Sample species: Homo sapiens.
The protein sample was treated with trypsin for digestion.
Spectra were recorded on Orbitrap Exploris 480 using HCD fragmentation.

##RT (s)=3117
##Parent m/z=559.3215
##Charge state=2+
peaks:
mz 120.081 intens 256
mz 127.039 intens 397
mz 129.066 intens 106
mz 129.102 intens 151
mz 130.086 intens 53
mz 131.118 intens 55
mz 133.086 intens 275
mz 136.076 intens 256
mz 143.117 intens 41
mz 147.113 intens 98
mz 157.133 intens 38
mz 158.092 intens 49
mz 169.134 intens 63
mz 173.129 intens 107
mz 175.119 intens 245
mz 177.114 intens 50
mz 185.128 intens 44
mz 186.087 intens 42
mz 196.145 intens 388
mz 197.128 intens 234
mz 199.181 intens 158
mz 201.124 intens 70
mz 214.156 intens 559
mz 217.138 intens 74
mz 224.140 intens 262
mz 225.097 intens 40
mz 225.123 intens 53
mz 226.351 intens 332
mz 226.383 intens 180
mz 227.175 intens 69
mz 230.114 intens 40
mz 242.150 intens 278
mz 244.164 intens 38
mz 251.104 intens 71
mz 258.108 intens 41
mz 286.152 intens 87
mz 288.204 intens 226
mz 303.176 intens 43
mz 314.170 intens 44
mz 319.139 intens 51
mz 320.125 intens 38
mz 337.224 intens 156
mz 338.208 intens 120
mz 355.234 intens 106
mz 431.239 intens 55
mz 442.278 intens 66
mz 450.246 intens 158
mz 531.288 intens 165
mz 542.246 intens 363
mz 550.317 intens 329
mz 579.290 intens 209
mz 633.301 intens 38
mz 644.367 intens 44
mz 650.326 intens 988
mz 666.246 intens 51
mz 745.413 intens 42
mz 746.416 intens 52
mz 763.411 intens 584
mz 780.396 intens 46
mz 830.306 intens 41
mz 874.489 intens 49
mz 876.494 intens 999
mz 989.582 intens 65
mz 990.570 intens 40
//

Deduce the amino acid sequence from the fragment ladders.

For the precursor at m/z 559.3215 in charge state 2+, the neutral mass is 1116.628 Da.

y ladder as read from the C-terminus, with water plus a proton (19.018) as the base:
y1 175.119: +156.101 = R
y2 303.176: +128.057 = Q
y3 450.246: +147.070 = F
y4 579.290: +129.044 = E
y5 650.326: +71.036 = A
y6 763.411: +113.085 = L/I
y7 876.494: +113.083 = L/I
y8 989.582: +113.088 = L/I
From the last y ion up to MH+: 128.05 = Q

Stepping through the b ions from the N-terminus, beginning from a proton (1.007):
b2 242.150: +241.143 = perhaps L/I + Q (order unknown)
b3 355.234: +113.084 = L/I

The matched sequence, QILIAEFQR, has a theoretical mass of 1116.629 Da. The mass differences alone cannot distinguish L from I.

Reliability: confident, 99%
Labelled peaks: Imm-F (120.081); IA-CO internal (157.133); y1-NH3 (158.092); y1 (175.119); IA internal (185.128); IL-CO internal (199.181); a2 (214.156); b2-H2O (224.140); b2-NH3 (225.123); IL internal (227.175); b2 (242.150); y2-NH3 (286.152); y2 (303.176); IAE internal (314.170); b3-H2O (337.224); b3-NH3 (338.208); b3 (355.234); y3 (450.246); precursor-H2O(2+) (550.317); y4 (579.290); y5-NH3 (633.301); y5 (650.326); y6 (763.411); y7 (876.494); y8 (989.582)